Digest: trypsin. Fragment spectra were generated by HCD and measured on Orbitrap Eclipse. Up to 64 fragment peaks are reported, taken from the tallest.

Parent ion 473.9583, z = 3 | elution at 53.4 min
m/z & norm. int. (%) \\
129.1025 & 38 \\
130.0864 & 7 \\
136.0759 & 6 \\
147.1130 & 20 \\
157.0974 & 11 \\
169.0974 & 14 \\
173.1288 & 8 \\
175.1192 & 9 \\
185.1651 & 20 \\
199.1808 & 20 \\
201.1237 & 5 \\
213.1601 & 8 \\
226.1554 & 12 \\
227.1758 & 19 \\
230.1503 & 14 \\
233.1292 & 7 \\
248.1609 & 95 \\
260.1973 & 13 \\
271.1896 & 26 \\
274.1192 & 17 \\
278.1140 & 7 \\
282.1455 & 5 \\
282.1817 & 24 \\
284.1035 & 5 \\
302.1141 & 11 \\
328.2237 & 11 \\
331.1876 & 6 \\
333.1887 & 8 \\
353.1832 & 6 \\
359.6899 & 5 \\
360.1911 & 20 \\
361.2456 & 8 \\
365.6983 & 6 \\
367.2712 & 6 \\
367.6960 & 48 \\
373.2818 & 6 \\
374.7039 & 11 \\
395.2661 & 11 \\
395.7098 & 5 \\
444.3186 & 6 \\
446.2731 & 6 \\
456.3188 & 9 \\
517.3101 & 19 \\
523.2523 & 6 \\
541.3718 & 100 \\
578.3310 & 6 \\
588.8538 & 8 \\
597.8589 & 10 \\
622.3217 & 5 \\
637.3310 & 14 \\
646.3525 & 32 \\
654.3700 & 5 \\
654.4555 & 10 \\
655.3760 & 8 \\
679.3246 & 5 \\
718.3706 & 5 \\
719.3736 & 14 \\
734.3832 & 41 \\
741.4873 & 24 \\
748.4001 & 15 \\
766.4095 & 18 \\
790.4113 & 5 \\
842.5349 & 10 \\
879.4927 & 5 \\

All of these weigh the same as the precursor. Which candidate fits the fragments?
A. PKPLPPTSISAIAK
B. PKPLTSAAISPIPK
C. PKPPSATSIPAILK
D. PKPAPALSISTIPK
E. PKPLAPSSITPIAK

It is C, PKPPSATSIPAILK. How many b and y ions match? 3 for A, 4 for B, 14 for C, 4 for D and 4 for E.

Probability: 99%
Peak labels: y1-H2O+ 129.1025 | y1-NH3+ 130.0864 | y1+ 147.1130 | b2+ 226.1554 | y2+ 260.1973 | y5++ 271.1896 | internal PPS 282.1455 | internal IPA 282.1817 | b7-H2O++ 331.1876 | internal PPSA 353.1832 | y3+ 373.2818 | b8-H2O++ 374.7039 | internal IPAI 395.2661 | y4+ 444.3186 | y5+ 541.3718 | b6+ 578.3310 | y12-H2O++ 588.8538 | y12++ 597.8589 | y6+ 654.4555 | y7+ 741.4873 | b8-H2O+ 748.4001 | b8+ 766.4095 | y8+ 842.5349 | b9+ 879.4927